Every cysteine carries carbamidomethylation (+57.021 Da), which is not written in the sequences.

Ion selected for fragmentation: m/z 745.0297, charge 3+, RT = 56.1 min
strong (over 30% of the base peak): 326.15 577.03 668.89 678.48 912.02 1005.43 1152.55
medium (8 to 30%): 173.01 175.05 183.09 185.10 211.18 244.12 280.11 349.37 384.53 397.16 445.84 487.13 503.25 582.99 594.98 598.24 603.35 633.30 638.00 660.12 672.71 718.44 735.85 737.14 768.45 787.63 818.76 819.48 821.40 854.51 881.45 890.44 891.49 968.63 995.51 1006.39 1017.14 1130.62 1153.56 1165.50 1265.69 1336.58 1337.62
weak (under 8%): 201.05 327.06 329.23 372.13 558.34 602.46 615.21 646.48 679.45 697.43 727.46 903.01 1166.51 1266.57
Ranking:
1) EAPLDASNVAIFN(deam)GETNKADR - 98%
Elemental formula: C94H149N27O36; Mass error: +0.6 ppm; Intensity explained: 63%
Assignments:
- 175.05: y1
- 603.35: y5
- 890.44: y8
- 445.84: y8++
- 1005.43: y9
- 503.25: y9++
- 1152.55: y10
- 577.03: y10++
- 1265.69: y11
- 633.30: y11++
- 1336.58: y12
- 668.89: y12++
- 718.44: y13++
- 818.76: y15++
- 854.51: y16++
- 912.02: y17++
- 1017.14: y19++
- 678.48: y19+++
- 201.05: b2
- 615.21: b12++
- 903.01: y17-H2O++
- 183.09: b2-H2O
- 280.11: b3-H2O
- 173.01: a2
- 968.63: y18++ or b10
- 891.49: y8 M+1
- 1006.39: y9 M+1
- 1153.56: y10 M+1
- 1266.57: y11 M+1

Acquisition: Protease used: trypsin. Instrument = Orbitrap Fusion; fragmentation = HCD. Fragment tolerance: 0.5 m/z.